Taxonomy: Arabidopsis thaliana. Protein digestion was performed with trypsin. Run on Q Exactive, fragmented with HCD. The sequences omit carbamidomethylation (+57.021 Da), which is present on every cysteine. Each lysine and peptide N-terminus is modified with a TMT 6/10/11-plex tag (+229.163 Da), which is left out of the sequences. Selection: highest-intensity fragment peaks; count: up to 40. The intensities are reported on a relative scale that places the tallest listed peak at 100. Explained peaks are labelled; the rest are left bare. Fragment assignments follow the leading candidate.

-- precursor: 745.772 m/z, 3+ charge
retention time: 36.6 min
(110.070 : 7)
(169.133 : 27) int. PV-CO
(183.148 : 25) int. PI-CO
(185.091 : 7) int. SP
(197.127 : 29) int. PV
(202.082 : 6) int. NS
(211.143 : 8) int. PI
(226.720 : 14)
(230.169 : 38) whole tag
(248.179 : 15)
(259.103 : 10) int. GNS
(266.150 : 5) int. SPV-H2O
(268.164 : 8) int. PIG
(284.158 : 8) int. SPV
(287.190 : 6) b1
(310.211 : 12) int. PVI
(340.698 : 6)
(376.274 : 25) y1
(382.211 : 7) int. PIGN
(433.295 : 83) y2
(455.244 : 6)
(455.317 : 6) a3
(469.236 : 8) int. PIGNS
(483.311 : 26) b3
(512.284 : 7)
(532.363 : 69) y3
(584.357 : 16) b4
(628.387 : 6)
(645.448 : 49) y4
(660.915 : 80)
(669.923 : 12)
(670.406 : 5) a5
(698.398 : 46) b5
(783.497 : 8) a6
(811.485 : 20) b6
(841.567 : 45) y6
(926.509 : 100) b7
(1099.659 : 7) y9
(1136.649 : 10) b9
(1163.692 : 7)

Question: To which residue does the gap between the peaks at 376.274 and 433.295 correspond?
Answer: Measured gap 57.021 versus residue mass 57.021: a match to glycine (G).

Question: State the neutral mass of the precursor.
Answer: (m/z − 1.00728) × 3 = 2234.294 Da.

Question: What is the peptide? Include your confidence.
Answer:
1. GPVTNIDPIGNSPVIVGK (confident, 99%)

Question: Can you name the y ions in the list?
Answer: y1, y2, y3, y4, y6 and y9.

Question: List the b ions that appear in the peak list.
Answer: b1, b3, b4, b5, b6, b7 and b9.

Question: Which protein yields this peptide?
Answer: Hydroxyproline O-arabinosyltransferase 1 (HPAT1, Q8W4E6), residues 212 to 229.

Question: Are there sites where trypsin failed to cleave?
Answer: None were missed.